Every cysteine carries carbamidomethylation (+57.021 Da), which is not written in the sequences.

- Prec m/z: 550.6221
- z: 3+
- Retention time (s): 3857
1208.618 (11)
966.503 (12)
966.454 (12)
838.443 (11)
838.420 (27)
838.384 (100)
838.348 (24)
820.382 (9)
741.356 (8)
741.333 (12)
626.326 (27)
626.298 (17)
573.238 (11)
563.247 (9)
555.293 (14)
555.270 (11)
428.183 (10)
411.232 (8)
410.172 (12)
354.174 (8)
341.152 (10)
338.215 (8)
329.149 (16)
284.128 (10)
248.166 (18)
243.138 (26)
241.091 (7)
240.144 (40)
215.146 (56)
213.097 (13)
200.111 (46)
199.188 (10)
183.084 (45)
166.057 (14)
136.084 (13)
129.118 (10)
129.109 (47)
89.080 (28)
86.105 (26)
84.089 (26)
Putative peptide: AQEILEKPDAGSYTK
Chance of being right: 99%
Could also be: none in contention
PTMs: none | Molecular formula: C72H116N18O26 | Calculated mass: 1648.8308 Da | Matched intensity: 24% | Observed mass: 1648.844 Da | Order taken from the database: A1-E3, L5-E6, G11-K15
Ion assignments:
* 555.270 = y5
* 626.326 = y6
* 741.333 = y7
* 838.384 = y8
* 966.503 = y9
* 1208.618 = y11
* 329.149 = b3
* 820.382 = y8-H2O

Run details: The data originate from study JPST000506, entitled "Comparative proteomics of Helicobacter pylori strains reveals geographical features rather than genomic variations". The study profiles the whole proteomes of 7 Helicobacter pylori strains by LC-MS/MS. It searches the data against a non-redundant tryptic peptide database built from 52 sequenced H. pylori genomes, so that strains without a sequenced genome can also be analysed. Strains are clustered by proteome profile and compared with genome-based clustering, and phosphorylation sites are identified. Sample conditions: organism: Helicobacter pylori. The protease used was trypsin.